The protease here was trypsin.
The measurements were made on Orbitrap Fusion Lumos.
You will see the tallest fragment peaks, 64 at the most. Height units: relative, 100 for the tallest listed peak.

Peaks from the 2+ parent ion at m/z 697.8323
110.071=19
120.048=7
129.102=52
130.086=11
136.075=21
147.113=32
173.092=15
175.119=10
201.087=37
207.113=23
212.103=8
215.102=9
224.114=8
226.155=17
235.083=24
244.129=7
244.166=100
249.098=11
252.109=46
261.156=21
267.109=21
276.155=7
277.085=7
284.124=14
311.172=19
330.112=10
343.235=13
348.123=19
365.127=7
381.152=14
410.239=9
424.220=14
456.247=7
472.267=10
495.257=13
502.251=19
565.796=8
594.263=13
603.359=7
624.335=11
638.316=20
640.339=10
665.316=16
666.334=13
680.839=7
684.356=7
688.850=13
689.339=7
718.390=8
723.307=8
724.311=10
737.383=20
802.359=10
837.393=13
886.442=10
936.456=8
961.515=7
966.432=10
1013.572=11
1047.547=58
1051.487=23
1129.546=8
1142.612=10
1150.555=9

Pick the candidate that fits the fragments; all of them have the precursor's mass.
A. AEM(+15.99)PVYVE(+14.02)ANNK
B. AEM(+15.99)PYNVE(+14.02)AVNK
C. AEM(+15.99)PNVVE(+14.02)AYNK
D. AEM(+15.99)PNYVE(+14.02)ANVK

C
Match counts for b and y ions: 5 for A, 5 for B, 9 for C and 4 for D.

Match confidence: high
Assignments: 1047.547 [y9]; 129.102 [y1-H2O]; 201.087 [b2]; 147.113 [y1]; 261.156 [y2]; 136.075 [imm. Y]; 638.316 [y5]; 737.383 [y6]; 311.172 [int PNV]; 348.123 [b3]; 173.092 [a2]; 424.220 [y3]; 284.124 [b3-CH4SO]; 495.257 [y4]; 130.086 [y1-NH3]; 624.335 [int PNVVE(+14.02)A]; 330.112 [b3-H2O]; 410.239 [int PNVV]; 244.129 [y2-NH3]; 456.247 [int NVVE(+14.02)]